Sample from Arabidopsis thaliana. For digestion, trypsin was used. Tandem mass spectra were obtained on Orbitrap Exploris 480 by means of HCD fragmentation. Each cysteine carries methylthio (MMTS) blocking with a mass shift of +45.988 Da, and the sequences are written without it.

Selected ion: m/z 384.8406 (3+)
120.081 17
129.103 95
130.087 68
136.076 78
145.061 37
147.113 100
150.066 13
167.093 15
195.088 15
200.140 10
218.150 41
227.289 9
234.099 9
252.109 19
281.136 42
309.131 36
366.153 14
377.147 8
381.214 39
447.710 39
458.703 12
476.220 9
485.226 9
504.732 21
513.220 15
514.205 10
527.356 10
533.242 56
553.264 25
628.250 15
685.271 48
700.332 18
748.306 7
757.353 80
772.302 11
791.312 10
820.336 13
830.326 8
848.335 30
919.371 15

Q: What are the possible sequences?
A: SGGGHGFGDYAK
Match probability: 0.99
Next best: none found

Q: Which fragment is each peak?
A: y1 = 147.11; y2 = 218.15; y3 = 381.21; y5 = 553.26; y6 = 700.33; y7 = 757.35; y8++ = 447.71; y9++ = 476.22; y10++ = 504.73; y11++ = 533.24; b2 = 145.06; b9 = 772.30; y1-H2O = 129.10; y1-NH3 = 130.09; y2-H2O = 200.14; internal GH-CO = 167.09; internal GH = 195.09; internal GGH = 252.11; internal GGGH = 309.13; internal GFGD = 377.15; immonium F = 120.08; immonium Y = 136.08

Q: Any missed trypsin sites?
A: None were missed.

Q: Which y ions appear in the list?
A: y1, y2, y3, y5, y6, y7, y8, y9, y10 and y11.

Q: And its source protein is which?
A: Nodulin-related protein 1 (NRP1, Q9ZQ80), residues 169 to 180 (shared; other genes: 3).

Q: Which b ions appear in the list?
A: b2 and b9.